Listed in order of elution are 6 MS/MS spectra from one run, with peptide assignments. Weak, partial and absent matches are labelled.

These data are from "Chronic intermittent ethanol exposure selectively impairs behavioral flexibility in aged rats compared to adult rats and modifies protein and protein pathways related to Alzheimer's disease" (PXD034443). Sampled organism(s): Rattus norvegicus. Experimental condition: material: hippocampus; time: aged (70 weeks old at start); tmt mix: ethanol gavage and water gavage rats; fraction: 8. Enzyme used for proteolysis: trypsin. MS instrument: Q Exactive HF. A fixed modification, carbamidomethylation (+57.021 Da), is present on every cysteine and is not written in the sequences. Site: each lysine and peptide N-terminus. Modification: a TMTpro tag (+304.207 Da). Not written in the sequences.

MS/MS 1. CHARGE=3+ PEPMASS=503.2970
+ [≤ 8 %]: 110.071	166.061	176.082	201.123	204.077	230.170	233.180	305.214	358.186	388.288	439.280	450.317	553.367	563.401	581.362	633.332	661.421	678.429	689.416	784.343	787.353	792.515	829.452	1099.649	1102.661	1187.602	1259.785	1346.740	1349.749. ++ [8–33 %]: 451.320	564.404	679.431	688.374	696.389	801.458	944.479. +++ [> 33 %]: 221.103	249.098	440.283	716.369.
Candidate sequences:
  Q(-17.03)HYIDLK - 70%
  something else - 30%
Peak identities: [(716.369, "b3"), (944.479, "b5"), (679.431, "y3"), (451.320, "y1"), (564.404, "y2"), (801.458, "a4"), (688.374, "a3"), (792.515, "y4"), (110.071, "imm H"), (305.214, "tag ion"), (829.452, "b4"), (661.421, "y3-H2O")]

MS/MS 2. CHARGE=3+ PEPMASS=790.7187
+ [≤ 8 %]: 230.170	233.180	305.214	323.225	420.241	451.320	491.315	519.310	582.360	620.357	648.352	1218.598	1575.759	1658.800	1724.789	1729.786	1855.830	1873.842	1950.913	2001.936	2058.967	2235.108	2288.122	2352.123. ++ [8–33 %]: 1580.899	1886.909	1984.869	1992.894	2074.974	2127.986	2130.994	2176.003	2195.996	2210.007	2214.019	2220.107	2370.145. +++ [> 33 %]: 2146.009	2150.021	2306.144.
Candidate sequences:
  DVEM(+15.99)GNSVIEENEMK with a sodium ion in place of a proton (+21.982 Da) (unlocalised) - 40%
  something else - 60%
Peak identities: [(2370.145, "p"), (1886.909, "y14-CH4SO"), (420.241, "b1"), (451.320, "y1"), (1658.800, "y12-CH4SO"), (1724.789, "b13-CH4SO"), (648.352, "b3"), (305.214, "tag ion"), (1575.759, "y11"), (620.357, "a3"), (1218.598, "y7"), (582.360, "y2"), (491.315, "a2"), (1950.913, "y14"), (519.310, "b2"), (1855.830, "b14-CH4SO")]

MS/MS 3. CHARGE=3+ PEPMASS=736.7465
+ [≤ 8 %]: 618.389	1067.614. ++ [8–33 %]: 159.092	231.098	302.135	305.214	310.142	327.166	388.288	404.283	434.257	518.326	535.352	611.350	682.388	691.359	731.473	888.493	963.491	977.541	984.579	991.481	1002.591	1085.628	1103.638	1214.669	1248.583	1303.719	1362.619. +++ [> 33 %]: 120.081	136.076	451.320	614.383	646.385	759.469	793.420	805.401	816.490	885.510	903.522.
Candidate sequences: no confident match

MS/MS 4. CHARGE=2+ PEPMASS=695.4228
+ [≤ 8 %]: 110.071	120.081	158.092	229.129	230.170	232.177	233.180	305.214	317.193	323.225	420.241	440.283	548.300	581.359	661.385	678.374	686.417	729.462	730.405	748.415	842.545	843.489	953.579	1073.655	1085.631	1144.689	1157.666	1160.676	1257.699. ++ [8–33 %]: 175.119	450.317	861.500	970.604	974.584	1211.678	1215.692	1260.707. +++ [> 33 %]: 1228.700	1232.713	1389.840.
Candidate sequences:
  DQLSLLVAAR - 99%
PTMs: only the fixed ones
Precursor mass error: -0.1 ppm
Order not shown by the fragments: none
Peak identities: [(1389.840, "p"), (970.604, "y9"), (175.119, "y1"), (861.500, "b5"), (974.584, "b6"), (420.241, "b1"), (730.405, "b4-H2O"), (843.489, "b5-H2O"), (748.415, "b4"), (729.462, "y7"), (661.385, "b3"), (842.545, "y8"), (548.300, "b2"), (1073.655, "b7"), (305.214, "tag ion"), (953.579, "y9-NH3"), (686.417, "p-H2O++"), (158.092, "y1-NH3"), (317.193, "y3"), (229.129, "y2-NH3"), (1144.689, "b8")]

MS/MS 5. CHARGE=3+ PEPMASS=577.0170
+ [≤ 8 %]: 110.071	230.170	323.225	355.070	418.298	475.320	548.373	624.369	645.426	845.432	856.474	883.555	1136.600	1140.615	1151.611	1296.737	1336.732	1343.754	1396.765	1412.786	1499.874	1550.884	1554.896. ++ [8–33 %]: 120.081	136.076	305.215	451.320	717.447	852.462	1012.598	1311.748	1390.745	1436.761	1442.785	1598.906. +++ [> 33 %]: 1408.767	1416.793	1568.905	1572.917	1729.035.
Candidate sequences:
  LLADELISPK + a sodium ion in place of a proton (+21.982 Da) (site open) - 30%
  something else - 70%
Peak identities: [(1729.035, "p"), (1012.598, "y6"), (451.320, "y1"), (717.447, "b4"), (305.215, "tag ion"), (1311.748, "y9"), (418.298, "b1"), (548.373, "y2")]

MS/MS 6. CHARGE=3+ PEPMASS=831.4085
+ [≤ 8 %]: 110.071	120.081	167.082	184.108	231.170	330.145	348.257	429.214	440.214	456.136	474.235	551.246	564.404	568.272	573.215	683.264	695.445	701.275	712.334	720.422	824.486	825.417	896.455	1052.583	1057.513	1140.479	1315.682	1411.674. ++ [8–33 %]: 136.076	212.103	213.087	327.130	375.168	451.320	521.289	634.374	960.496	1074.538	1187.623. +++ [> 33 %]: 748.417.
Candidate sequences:
  TDLNPDNLQGGDDLDPNYVL - 90%
PTMs: only the fixed ones
Precursor mass error: -0.1 ppm
Order not shown by the fragments: T1-D2, P5-D6, G10-Y18, V19-L20
Peak identities: [(748.417, "b4"), (136.076, "imm Y"), (212.103, "internal-NP"), (1187.623, "b8"), (1074.538, "b7"), (327.130, "internal-NPD"), (634.374, "b3"), (521.289, "b2"), (375.168, "internal-PNY"), (960.496, "b6"), (213.087, "internal-PD"), (720.422, "a4"), (1057.513, "b7-NH3"), (231.170, "y2"), (440.214, "internal-DLNP"), (1315.682, "b9"), (184.108, "internal-NP-CO"), (568.272, "internal-PDNLQ"), (474.235, "internal-PNYV")]